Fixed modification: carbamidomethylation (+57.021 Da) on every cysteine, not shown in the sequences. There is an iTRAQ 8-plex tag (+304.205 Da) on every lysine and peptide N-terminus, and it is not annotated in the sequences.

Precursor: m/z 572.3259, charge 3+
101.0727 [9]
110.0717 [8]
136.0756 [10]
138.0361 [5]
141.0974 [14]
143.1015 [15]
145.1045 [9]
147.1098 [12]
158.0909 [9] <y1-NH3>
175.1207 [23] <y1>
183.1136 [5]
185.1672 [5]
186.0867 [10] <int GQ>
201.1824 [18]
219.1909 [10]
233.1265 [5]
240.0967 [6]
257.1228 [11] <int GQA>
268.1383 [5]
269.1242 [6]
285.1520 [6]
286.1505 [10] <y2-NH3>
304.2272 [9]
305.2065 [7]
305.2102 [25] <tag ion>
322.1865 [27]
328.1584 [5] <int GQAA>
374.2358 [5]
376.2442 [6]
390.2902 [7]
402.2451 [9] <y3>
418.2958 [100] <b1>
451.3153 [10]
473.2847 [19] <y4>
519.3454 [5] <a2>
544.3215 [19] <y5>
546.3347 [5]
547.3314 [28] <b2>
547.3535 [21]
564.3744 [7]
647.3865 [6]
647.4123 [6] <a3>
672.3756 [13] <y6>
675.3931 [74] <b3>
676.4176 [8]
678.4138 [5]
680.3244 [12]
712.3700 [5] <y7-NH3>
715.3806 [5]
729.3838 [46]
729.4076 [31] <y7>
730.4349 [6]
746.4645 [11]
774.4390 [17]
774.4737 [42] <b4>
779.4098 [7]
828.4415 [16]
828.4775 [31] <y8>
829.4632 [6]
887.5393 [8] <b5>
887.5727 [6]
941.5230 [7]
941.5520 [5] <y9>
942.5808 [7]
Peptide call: IEQVIVGQAAVQR, 99%
Modified residues: only the fixed ones
Monoisotopic mass: 1714.0044 Da
Precursor mass error: -28.3 ppm
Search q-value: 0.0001
Order taken from the database: V11-Q12

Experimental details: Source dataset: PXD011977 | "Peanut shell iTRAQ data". Organism: Arachis hypogaea. Sample conditions: run type: fraction series; material: shell; extract: high-pH reversed-phase peptide fraction; itraq channels: mixed treatment conditions. The protease here was trypsin. Recorded on TripleTOF 5600.